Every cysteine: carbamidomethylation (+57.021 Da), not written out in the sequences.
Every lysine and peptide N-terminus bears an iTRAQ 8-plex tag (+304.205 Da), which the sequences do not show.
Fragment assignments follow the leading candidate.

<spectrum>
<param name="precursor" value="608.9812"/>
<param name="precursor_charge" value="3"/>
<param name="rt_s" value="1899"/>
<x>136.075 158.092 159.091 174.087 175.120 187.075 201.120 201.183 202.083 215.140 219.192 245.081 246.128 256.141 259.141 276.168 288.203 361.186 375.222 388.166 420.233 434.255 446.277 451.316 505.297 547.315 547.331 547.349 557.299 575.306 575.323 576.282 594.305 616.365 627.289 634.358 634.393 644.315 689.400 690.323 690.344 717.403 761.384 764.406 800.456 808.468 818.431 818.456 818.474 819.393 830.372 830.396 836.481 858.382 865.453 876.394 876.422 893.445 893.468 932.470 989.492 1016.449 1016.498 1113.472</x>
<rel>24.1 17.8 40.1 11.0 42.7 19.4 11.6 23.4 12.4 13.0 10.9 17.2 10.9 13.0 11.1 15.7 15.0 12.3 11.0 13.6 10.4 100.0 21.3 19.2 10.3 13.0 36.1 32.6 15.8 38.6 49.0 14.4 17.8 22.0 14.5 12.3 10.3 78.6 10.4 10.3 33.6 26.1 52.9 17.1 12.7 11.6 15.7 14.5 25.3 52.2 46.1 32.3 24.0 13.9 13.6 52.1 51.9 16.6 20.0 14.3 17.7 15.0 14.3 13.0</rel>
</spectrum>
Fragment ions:
* 175.120 = y1+ +R
* 288.203 = y2+ +L
* 575.323 = y5+ +SAE
* 819.393 = y7+ +DE
* 932.470 = y8+ +I
* 420.233 = b1+ +D
* 594.305 = b3+ +SS
* 764.406 = b5+ +LG
* 893.445 = b6+ +E
* 158.092 = y1-NH3+
* 557.299 = y5-H2O+
* 576.282 = b3-H2O+
* 865.453 = a6+
Possible sequences: {"DSSLGEIDESAELR": 0.98}
Molecular formula: C68[13C]7H125N20[15N]O31 | Calculated mass: 1823.9056 Da | Precursor mass error: +8.9 ppm | Bonds covered: 8 of 13 | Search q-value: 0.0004 | Source protein: protein kinase C (PKN2, A0ABI7YXM7) | Observed mass: 1823.922 Da | Order not shown by the fragments: L4-G5, D8-E9, S10-E12

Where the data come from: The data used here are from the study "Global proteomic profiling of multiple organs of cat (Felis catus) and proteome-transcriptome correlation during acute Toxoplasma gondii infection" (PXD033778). This sample is of Felis catus origin. Recorded for this sample: time: 7 days post-infection. Protease used: trypsin. The mass spectrometer used for acquisition was TripleTOF 5600.